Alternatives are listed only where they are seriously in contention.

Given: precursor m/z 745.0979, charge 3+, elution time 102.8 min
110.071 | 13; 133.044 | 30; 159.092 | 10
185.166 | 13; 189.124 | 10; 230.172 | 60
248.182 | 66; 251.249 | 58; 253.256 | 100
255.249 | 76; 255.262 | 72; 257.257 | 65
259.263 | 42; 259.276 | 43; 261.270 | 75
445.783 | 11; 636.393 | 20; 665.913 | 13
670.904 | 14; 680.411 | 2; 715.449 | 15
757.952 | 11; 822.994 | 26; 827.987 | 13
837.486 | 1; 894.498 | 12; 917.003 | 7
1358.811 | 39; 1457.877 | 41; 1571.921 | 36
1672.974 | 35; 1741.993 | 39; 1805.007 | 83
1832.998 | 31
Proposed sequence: EAEK(+229.16)K(+229.16)INSVGGTC(+57.02)VLVA
Match confidence: firm, 99%
Molecular formula: C91[13C]8H171N23[15N]2O30S
Monoisotopic mass: 2232.2553 Da
Precursor error: +7.4 ppm
Intensity explained: 36%
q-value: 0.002
Residues whose order the peaks leave open: E1-N7, V14-L15, V16-A17
Fragment assignments:
110.071 | 13 <?>; 133.044 | 30 <imm(C(cam))>; 159.092 | 10 <?>
185.166 | 13 <?>; 189.124 | 10 <y2>; 230.172 | 60 <intact tag>
248.182 | 66 <?>; 251.249 | 58 <?>; 253.256 | 100 <?>
255.249 | 76 <?>; 255.262 | 72 <?>; 257.257 | 65 <?>
259.263 | 42 <?>; 259.276 | 43 <?>; 261.270 | 75 <?>
445.783 | 11 <?>; 636.393 | 20 <b7^2+>; 665.913 | 13 <?>
670.904 | 14 <b8-H2O^2+>; 680.411 | 2 <?>; 715.449 | 15 <?>
757.952 | 11 <b10^2+>; 822.994 | 26 <?>; 827.987 | 13 <b12-H2O^2+>
837.486 | 1 <?>; 894.498 | 12 <?>; 917.003 | 7 <b13^2+>
1358.811 | 39 <b8>; 1457.877 | 41 <b9>; 1571.921 | 36 <b11>
1672.974 | 35 <b12>; 1741.993 | 39 <?>; 1805.007 | 83 <a13>
1832.998 | 31 <b13>

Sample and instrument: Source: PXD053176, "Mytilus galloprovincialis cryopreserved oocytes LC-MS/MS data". Species of origin: Mytilus galloprovincialis. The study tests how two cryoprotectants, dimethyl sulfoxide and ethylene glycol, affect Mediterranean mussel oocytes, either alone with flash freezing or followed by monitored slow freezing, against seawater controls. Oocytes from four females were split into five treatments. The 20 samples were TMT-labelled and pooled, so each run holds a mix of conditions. Proteins were subjected to digestion with trypsin. Recorded on LTQ Orbitrap Elite.